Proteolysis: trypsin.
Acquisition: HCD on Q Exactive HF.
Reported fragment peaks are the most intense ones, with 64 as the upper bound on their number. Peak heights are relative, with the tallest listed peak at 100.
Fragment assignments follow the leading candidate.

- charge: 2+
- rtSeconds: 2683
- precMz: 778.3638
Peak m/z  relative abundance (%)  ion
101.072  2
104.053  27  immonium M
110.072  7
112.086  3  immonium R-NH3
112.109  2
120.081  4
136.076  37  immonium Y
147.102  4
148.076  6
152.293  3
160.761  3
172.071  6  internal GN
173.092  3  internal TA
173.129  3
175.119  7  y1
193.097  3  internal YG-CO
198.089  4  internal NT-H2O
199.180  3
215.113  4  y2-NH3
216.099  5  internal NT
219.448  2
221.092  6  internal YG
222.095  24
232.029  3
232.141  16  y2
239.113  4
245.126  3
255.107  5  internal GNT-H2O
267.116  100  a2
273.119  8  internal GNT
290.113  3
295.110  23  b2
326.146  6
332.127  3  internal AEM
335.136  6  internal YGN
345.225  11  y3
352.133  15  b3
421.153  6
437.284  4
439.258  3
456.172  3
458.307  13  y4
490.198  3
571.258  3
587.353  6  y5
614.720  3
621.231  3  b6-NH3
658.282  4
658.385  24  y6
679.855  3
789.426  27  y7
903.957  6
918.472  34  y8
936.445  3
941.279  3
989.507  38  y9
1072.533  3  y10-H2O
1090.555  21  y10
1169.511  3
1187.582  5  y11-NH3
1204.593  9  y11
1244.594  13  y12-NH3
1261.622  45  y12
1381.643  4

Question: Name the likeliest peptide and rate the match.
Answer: MYGNTAEMAEILGR (confident, 99%)

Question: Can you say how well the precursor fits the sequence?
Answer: theoretical_mz=778.3658; error=-2.6 ppm.

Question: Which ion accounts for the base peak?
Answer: The peak at m/z 267.116 belongs to a2, i.e. the first 2 residues (MY), charge 1+, minus CO.